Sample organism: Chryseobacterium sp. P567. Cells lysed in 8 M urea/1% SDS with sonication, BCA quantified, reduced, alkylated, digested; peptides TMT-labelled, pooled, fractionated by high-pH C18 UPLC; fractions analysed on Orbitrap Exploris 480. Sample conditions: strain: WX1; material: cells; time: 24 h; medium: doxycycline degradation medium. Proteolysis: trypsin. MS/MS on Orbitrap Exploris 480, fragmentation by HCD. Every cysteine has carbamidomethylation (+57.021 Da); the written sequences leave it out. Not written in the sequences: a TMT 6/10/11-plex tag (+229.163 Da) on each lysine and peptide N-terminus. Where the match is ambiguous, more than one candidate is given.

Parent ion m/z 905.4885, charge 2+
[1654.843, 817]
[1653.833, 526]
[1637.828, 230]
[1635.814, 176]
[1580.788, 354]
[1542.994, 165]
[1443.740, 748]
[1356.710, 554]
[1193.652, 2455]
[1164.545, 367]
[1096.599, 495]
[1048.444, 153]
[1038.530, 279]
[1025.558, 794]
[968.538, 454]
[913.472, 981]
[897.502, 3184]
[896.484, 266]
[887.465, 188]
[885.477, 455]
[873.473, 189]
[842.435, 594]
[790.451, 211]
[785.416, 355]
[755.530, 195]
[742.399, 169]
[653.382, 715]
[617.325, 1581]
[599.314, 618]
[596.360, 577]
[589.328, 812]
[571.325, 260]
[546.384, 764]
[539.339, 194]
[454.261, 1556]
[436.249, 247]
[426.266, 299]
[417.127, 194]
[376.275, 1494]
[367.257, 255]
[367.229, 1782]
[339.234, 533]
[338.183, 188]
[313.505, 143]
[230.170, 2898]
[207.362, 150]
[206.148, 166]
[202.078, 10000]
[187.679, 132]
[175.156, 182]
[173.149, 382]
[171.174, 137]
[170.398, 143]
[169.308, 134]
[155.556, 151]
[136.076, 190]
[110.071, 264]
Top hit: HSYPAGAPFGGYK (confidence 99%)
Modifications: only the fixed ones | Elemental formula: C80[13C]8H126N18[15N]2O21 | Theoretical neutral mass: 1808.9615 Da | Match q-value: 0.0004 | Termini: one end was not made by the enzyme | Order taken from the database: P8-F9
Peak labels:
376.275,y1+ +K
539.339,y2+ +Y
596.360,y3+ +G
653.382,y4+ +G
897.502,y6+ +PF
968.538,y7+ +A
1025.558,y8+ +G
1096.599,y9+ +A
1193.652,y10+ +P
1356.710,y11+ +Y
1443.740,y12+ +S
367.229,b1+ +H
454.261,b2+ +S
617.325,b3+ +Y
785.416,b5+ +PA
842.435,b6+ +G
913.472,b7+ +A
436.249,b2-H2O+
599.314,b3-H2O+
339.234,a1+
426.266,a2+
589.328,a3+
885.477,a7+
896.484,precursor-H2O++
110.071,immonium H
136.076,immonium Y
230.170,cleaved tag